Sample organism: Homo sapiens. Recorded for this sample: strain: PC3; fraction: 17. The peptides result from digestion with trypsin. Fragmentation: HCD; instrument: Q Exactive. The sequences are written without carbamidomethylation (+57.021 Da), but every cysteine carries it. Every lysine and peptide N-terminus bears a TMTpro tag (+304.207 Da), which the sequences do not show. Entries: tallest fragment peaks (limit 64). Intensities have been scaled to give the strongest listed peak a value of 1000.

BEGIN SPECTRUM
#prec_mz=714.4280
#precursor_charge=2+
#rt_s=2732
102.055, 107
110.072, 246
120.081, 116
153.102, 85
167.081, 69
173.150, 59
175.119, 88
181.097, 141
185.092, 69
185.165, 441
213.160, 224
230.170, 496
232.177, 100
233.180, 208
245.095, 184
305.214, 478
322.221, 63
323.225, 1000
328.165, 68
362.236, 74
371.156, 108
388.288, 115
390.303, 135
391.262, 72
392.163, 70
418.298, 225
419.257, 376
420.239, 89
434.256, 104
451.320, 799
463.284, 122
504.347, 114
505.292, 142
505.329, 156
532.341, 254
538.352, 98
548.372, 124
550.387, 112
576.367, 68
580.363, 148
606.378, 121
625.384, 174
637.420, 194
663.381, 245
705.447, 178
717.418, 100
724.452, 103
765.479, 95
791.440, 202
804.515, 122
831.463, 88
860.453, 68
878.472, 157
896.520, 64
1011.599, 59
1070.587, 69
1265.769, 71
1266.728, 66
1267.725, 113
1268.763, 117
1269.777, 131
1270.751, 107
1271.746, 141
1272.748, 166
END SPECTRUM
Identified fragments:
451.320 → y1
550.387 → y2
637.420 → y3
765.479 → y4
896.520 → y5
419.257 → b1
532.341 → b2
663.381 → b3
791.440 → b4
878.472 → b5
860.453 → b5-H2O
391.262 → a1
504.347 → a2
305.214 → cleaved tag
Peptide call: NLMQSVK
Certainty: 99%
Calculated mass: 1426.8463 Da; Precursor mass error: -3.4 ppm; Share of listed intensity explained: 30%; Bonds covered: 6 of 6; Source protein: Vinculin (VCL, P18206); Position in protein: 1097-1103; Protein's organism: Homo sapiens; Neutral mass: 1426.841 Da; Specificity: one end was not made by the enzyme